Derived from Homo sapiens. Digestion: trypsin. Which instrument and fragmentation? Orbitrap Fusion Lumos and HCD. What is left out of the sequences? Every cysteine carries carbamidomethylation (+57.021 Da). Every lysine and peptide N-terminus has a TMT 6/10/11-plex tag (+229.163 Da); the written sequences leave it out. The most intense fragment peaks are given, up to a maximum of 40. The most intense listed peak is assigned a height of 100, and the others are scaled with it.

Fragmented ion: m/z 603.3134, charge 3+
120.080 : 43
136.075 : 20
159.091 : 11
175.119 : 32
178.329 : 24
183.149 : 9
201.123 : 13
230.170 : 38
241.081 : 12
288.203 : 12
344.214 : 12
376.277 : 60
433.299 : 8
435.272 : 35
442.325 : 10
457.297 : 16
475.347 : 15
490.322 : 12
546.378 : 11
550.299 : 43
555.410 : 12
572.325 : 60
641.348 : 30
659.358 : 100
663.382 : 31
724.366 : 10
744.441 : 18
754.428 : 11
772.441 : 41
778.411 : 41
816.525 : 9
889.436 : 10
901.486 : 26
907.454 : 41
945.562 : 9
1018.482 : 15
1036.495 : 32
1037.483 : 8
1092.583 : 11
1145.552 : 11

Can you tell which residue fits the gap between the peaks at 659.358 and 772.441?
Peak-to-peak difference 113.083; matches leucine or isoleucine (L/I), residue mass 113.084.

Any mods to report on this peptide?
The answer is no.

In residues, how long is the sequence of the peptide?
Residue count: 13.

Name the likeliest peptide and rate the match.
NLDSLEEDLDFLR
Assignment confidence: 99%

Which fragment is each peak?
120.080 [immonium F] | 175.119 [y1] | 201.123 [int(SL)] | 230.170 [tag ion] | 288.203 [y2] | 344.214 [b1] | 435.272 [y3] | 457.297 [b2] | 550.299 [y4] | 572.325 [b3] | 641.348 [b4-18] | 659.358 [b4] | 663.382 [y5] | 744.441 [a5] | 754.428 [b5-18] | 772.441 [b5] | 778.411 [y6] | 889.436 [y7-18] | 901.486 [b6] | 907.454 [y7] | 1018.482 [y8-18] | 1036.495 [y8] | 1145.552 [b8]

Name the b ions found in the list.
b1, b2, b3, b4, b5, b6 and b8.

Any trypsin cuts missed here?
No missed cleavages.

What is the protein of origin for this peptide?
Prefoldin subunit 3 (VBP1, P61758), residues 154 to 166.